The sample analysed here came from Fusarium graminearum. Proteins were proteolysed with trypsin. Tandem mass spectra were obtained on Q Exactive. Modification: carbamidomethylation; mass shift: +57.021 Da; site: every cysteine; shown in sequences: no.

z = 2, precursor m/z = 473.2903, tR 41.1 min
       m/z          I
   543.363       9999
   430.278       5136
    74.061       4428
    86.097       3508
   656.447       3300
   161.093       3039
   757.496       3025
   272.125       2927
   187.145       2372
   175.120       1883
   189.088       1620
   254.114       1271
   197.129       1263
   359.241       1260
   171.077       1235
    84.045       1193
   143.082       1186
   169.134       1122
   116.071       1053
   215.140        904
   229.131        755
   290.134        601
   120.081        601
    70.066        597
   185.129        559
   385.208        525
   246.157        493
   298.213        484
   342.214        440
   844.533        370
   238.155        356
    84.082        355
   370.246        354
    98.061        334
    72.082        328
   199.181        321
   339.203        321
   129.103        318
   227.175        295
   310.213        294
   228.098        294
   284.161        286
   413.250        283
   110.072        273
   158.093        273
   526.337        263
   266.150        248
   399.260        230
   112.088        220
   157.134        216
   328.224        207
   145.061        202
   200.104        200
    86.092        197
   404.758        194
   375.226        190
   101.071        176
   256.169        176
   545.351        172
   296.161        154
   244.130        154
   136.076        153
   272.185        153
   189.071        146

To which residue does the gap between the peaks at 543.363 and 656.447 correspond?
Here the gap is 113.084, a match for leucine or isoleucine (L/I) with its residue mass of 113.084.

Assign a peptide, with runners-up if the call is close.
TSTILALAR
Match confidence: 0.99

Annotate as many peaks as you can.
y_5 543.363 | y_4 430.278 | a_1 74.061 | imm(L/I) 86.097 | y_6 656.447 | a_2 161.093 | y_7 757.496 | b_3-H2O 272.125 | int. TI-CO 187.145 | y_1 175.120 | b_2 189.088 | int. TI-H2O 197.129 | y_3 359.241 | b_2-H2O 171.077 | int. TI 215.140 | y_2-NH3 229.131 | b_3 290.134 | int. LA 185.129 | b_4-H2O 385.208 | y_2 246.157 | int. ILA 298.213 | y_3-NH3 342.214 | y_8 844.533 | y_7-H2O++ 370.246 | int. IL-CO 199.181 | int. IL 227.175 | int. TIL-H2O 310.213 | y_4-NH3 413.250 | y_1-NH3 158.093 | y_5-NH3 526.337 | int. TILA 399.260 | imm(R-NH3) 112.088 | int. LA-CO 157.134 | int. TIL 328.224 | y_5++ 272.185

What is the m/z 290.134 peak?
The peak at m/z 290.134 comes from b_3, that is, the first 3 residues (TST), charge 1+.